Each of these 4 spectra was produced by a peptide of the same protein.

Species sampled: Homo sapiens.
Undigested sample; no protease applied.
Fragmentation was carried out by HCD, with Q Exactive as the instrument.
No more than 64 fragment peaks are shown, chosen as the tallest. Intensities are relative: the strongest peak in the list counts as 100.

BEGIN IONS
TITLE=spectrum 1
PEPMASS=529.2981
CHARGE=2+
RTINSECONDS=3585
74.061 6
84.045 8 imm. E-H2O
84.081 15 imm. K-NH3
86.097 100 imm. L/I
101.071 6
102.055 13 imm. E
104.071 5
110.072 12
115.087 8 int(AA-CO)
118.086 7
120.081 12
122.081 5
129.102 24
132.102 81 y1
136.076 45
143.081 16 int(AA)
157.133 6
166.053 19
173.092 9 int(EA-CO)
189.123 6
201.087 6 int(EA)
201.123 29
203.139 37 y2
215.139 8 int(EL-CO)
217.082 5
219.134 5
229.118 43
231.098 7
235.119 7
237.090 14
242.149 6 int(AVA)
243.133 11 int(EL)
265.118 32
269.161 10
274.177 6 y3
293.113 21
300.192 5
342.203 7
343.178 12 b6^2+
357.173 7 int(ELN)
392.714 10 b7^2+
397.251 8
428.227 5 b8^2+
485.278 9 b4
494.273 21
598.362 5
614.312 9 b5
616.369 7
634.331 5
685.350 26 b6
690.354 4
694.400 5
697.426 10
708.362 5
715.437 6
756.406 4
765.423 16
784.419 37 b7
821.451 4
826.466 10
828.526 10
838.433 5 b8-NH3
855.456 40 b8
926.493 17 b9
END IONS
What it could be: {"KELNEAVAAL": "99%"}

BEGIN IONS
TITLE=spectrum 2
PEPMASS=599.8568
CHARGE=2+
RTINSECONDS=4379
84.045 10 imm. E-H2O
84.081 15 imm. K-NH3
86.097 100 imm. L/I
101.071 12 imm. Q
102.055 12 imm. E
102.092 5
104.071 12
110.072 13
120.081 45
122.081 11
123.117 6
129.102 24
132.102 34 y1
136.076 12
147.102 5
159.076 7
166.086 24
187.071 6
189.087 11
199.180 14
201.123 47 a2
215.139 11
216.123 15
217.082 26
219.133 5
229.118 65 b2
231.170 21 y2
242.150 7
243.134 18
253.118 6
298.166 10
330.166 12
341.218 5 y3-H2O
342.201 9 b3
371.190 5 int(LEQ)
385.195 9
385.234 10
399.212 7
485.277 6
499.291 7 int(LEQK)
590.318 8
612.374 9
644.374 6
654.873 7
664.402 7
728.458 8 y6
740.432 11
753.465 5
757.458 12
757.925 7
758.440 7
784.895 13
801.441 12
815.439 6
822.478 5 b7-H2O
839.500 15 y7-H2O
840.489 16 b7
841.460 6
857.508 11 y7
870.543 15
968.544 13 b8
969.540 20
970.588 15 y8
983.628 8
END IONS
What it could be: {"VELEQKIQVL": "99%"}
Probable second peptide in the scan: SEIILRQEVL (2+), giving 217.08 b2, 330.17 b3, 644.37 y5, 757.46 y6, 870.54 y7, 969.54 b8, 983.63 y8

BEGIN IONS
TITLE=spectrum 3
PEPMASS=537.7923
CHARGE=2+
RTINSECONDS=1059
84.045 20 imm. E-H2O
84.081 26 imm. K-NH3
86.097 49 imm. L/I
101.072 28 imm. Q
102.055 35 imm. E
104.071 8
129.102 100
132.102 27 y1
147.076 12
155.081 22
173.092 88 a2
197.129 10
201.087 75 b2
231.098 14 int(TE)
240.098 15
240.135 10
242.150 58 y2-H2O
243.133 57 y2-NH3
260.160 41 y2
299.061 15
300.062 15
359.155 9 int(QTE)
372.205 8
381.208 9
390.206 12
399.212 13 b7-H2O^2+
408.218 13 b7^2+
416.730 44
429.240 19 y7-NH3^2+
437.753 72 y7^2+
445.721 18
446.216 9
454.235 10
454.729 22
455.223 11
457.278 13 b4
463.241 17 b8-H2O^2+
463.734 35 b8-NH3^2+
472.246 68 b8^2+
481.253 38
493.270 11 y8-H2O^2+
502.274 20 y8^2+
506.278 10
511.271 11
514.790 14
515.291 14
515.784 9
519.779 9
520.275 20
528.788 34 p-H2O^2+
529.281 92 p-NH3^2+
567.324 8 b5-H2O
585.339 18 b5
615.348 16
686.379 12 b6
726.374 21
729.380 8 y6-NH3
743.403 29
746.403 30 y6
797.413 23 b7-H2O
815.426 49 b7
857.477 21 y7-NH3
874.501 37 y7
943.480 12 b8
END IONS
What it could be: {"AEKKQTEQL": "99%"}

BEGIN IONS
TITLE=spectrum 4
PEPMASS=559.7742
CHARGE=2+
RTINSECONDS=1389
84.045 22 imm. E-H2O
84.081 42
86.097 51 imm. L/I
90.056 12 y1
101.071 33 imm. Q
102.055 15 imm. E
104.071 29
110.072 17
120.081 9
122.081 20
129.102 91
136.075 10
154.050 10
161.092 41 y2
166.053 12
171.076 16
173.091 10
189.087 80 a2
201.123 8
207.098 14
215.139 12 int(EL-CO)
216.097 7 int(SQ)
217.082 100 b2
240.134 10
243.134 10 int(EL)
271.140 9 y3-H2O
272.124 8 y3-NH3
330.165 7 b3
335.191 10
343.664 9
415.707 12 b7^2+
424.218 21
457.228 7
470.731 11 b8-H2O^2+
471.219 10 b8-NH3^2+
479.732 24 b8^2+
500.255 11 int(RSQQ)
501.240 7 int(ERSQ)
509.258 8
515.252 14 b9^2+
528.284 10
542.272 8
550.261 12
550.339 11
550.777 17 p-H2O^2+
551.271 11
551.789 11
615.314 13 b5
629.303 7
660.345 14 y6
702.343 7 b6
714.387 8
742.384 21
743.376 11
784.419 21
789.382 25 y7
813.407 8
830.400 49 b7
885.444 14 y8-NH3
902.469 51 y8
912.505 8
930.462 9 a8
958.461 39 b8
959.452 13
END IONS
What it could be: {"SELERSQQAA": "99%"}

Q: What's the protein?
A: Centromere protein F (CENPF, P49454).